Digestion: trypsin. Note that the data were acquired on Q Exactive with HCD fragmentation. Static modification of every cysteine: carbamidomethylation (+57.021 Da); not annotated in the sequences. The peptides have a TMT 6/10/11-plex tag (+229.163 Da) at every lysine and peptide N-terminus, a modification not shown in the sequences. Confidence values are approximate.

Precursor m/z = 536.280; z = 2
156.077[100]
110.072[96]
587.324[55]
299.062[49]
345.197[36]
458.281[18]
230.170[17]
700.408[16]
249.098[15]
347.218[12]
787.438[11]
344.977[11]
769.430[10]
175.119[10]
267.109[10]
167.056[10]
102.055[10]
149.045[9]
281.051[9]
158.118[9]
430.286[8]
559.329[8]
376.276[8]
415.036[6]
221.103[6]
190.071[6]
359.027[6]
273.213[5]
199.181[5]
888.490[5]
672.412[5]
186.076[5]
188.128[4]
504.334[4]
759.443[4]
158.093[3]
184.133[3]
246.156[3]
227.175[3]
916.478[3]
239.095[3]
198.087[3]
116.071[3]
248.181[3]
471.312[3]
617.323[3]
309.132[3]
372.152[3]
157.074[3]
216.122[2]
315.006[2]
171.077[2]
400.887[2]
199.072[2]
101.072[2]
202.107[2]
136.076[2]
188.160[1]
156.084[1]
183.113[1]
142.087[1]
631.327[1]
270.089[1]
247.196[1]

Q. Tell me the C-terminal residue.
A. H, that is, histidine.

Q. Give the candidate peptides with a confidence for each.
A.
#1 DIELSEH: 95%

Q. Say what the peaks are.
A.
y1 +H 156.077
y3 +SE 372.152
b1 +D 345.197
b2 +I 458.281
b3 +E 587.324
b4 +L 700.408
b5 +S 787.438
b6 +E 916.478
y2-H2O 267.109
b5-H2O 769.430
a2 430.286
a3 559.329
a4 672.412
a5 759.443
a6 888.490
immonium E 102.055
immonium H 110.072
intact tag 230.170